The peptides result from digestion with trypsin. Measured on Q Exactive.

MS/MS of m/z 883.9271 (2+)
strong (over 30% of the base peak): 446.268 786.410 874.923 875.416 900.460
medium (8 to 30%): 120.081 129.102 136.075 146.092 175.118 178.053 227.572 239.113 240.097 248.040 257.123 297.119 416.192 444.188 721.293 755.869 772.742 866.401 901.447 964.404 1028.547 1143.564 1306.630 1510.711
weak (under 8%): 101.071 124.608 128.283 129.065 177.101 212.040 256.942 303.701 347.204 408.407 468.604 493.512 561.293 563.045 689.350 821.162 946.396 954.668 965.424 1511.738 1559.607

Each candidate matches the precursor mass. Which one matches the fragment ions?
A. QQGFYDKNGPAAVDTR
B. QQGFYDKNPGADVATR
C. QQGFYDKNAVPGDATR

B
Matching the b and y ions to the spectrum gives 10 for A, 13 for B and 10 for C.

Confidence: 99%
Identified fragments: y1 +R at 175.118, y3 +AT at 347.204, y4 +V at 446.268, y5 +D at 561.293, y7 +GA at 689.350, y8 +P at 786.410, y9 +N at 900.460, y10 +K at 1028.547, y11 +D at 1143.564, y12 +Y at 1306.630, y14 +GF at 1510.711, y14^2 at 755.869, b2 +QQ at 257.123, b2-18 at 239.113, b2-17 at 240.097, b3-17 at 297.119, b4-17 at 444.188, b6-18 at 721.293, b8-17 at 964.404, a1 at 101.071, p-18^2 at 874.923, p-17^2 at 875.416, int(GA) at 129.065, imm F at 120.081, imm Y at 136.075